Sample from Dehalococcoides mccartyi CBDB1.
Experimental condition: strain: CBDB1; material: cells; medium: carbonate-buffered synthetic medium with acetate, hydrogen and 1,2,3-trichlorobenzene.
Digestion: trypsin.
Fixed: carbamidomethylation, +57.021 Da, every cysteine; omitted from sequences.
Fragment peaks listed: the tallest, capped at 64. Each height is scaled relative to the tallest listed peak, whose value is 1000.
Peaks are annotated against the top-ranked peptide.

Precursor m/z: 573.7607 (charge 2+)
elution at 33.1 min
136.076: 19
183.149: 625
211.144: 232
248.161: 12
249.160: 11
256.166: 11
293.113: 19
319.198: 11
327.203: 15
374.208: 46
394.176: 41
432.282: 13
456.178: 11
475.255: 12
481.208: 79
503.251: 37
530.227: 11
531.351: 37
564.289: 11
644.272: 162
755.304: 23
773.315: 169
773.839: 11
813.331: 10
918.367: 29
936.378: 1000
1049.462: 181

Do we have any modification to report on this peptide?
Negative.

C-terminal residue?
K = lysine.

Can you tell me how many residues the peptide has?
A total of 9 residues.

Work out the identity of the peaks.
y3+ +CSK = 394.176, y4+ +S = 481.208, y5+ +Y = 644.272, y6+ +E = 773.315, y7+ +Y = 936.378, y8+ +I = 1049.462, b2+ +PI = 211.144, b3+ +Y = 374.208, b4+ +E = 503.251, y6-H2O+ = 755.304, y7-H2O+ = 918.367, a2+ = 183.149, a4+ = 475.255, YE internal = 293.113, YEY internal = 456.178, imm(Y) = 136.076

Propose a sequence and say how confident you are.
- PIYEYSCSK | 99%

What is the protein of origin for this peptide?
Conserved domain protein (cbdbA688, A0A916KM89), residues 2 to 10.

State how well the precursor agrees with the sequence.
The error is +0.5 ppm, given a calculated m/z of 573.7604.

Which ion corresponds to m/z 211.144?
Ion: b2+. m/z: 211.144. Corresponds to the first 2 residues (PI), charge 1+.

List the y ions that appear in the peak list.
y3, y4, y5, y6, y7 and y8.